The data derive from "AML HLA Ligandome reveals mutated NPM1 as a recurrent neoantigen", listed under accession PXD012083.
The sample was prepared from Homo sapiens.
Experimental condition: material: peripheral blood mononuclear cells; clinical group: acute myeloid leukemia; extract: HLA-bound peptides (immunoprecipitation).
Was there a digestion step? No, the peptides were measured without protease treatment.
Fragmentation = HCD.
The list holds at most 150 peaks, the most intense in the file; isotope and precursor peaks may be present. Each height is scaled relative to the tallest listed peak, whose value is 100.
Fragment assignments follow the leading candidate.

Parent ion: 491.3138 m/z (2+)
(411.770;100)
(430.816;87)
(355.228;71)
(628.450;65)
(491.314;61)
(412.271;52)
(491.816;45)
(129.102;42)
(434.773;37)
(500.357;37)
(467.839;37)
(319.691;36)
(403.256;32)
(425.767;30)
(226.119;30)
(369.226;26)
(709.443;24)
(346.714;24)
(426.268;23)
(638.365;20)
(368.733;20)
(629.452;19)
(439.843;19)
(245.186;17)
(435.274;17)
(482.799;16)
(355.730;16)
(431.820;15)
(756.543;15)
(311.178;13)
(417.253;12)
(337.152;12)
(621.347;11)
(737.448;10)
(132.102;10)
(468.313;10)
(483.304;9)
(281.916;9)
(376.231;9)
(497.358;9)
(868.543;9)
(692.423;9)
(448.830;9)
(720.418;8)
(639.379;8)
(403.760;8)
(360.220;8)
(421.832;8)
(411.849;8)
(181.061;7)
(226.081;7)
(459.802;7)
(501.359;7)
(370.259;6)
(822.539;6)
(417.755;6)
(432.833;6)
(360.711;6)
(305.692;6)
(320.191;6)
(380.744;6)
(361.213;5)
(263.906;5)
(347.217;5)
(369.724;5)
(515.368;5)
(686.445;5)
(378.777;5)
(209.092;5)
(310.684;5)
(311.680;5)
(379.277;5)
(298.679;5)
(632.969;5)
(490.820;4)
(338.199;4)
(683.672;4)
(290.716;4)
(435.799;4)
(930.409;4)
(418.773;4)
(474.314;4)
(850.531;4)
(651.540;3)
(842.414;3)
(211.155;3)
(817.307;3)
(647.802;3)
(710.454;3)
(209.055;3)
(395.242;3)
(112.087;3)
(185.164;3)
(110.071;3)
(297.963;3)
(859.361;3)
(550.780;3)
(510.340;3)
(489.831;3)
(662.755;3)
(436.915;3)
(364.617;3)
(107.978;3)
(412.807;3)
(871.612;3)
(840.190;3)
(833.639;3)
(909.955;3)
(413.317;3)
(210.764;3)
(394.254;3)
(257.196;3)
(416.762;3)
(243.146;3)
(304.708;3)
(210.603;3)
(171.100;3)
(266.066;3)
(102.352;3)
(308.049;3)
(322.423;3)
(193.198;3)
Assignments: imm(R-NH3) 112.09; y1 132.10; b2-NH3 209.06; b2 226.08; y2 245.19; b5-H2O^2 310.68; b5-NH3^2 311.18; b5-NH3^2 M+1 311.68; b5^2 319.69; b5^2 M+1 320.19; b3-NH3 337.15; b6-H2O^2 360.22; b6-NH3^2 360.71; b6-NH3^2 M+1 361.21; b6^2 369.23; b6^2 M+1 369.72; y6-NH3^2 370.26; y6^2 378.78; y6^2 M+1 379.28; b7-H2O^2 416.76; b7-NH3^2 417.25; b7-NH3^2 M+1 417.76; b7^2 425.77; b7^2 M+1 426.27; y7^2 435.80; precursor-NH3^2 482.80; precursor-NH3^2 M+1 483.30; precursor^2 491.31; precursor^2 M+1 491.82; int. KRVL 497.36; y4 500.36; y4 M+1 501.36; b5-NH3 621.35; y5 628.45; y5 M+1 629.45; b6-NH3 720.42; b6 737.45; y6 756.54; b7 850.53
Leading candidate: [Gln->pyro-Glu]-QNKKRVLL [near certain, 99%]
Molecular formula: C44H80N14O11; Error: -0.1 ppm; Matched intensity: 38%; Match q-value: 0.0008; Precursor neutral mass: 980.613 Da; Stretches of unproven order: none